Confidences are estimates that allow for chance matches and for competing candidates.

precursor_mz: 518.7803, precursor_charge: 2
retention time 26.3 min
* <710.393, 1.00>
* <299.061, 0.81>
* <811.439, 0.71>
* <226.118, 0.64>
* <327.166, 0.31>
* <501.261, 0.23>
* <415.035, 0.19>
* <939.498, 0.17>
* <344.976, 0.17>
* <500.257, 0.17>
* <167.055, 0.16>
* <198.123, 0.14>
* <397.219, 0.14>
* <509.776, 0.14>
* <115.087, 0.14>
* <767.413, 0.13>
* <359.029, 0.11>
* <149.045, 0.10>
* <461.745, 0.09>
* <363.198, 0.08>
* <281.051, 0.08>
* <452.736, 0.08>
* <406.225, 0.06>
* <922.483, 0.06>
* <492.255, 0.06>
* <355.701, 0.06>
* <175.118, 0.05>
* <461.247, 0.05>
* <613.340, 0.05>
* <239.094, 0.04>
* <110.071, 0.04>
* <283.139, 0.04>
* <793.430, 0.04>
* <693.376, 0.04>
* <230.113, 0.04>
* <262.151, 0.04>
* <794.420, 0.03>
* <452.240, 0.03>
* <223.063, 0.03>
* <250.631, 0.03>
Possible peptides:
1) PQTPLHTSR (prob. 0.99)
Mods: none; Calculated mass: 1035.5461 Da; Intensity explained: 61%; Species: Homo sapiens; Observed mass: 1035.546 Da; Order taken from the database: none
Peak assignments: imm H 110.071, y1 175.118, a2 198.123, b2 226.118, int QT 230.113, y4²⁺ 250.631, y2 262.151, b3 327.166, y6²⁺ 355.701, y3 363.198, y7-H2O²⁺ 397.219, y7²⁺ 406.225, y8-H2O²⁺ 461.247, y4 500.257, precursor-H2O²⁺ 509.776, y5 613.340, y6 710.393, y7-H2O 793.430, y7-NH3 794.420, y7 811.439, y8 939.498

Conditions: Source organism: Homo sapiens. Peptide fragmentation: HCD.